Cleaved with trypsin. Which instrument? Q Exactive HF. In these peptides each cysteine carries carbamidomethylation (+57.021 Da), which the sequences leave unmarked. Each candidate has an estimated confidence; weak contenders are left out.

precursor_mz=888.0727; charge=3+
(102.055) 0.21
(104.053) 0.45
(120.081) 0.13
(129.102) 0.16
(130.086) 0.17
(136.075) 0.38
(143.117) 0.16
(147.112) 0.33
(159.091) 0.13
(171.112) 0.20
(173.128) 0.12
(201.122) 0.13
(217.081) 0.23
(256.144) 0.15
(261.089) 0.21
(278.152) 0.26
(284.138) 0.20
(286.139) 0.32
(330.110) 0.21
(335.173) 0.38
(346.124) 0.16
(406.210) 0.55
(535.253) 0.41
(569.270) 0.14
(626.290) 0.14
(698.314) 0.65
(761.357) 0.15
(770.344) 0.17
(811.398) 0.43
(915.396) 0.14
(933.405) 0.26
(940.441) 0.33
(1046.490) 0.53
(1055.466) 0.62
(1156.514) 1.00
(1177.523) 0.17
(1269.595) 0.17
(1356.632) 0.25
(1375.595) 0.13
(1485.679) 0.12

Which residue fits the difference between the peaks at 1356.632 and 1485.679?
The gap amounts to 129.047; the matching residue is glutamate (E) at residue mass 129.043.

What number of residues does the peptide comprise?
24 residues in total.

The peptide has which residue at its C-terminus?
Residue: lysine (K).

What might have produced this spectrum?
{"VADPWGGSFLM[+15.9949]ESLTDELYEAGMK": 0.90, "VADPW[+15.9949]GGSFLMESLTDELYEAGMK": 0.10}
Positional isomers that this scan does not fully resolve.

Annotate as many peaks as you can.
102.055 = immonium E, 104.053 = immonium M, 120.081 = immonium F, 129.102 = y1-H2O, 130.086 = y1-NH3, 136.075 = immonium Y, 143.117 = a2, 147.112 = y1, 159.091 = immonium W, 171.112 = b2, 173.128 = internal SL-CO, 201.122 = internal SL, 217.081 = internal ES, 256.144 = internal PW-CO, 278.152 = y2, 284.138 = internal PW, 286.139 = b3, 335.173 = y3, 346.124 = internal TDE, 406.210 = y4, 535.253 = y5, 569.270 = b5, 626.290 = b6, 698.314 = y6, 770.344 = b8, 811.398 = y7, 940.441 = y8, 1055.466 = y9, 1156.514 = y10, 1177.523 = b11, 1269.595 = y11, 1356.632 = y12, 1375.595 = b13-H2O, 1485.679 = y13

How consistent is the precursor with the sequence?
That is an error of -0.6 ppm, since the calculated m/z is 888.0732.

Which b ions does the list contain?
b2, b3, b5, b6, b8 and b11.

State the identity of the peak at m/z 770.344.
m/z 770.344 corresponds to b8, i.e. the first 8 residues (VADPWGGS), charge 1+.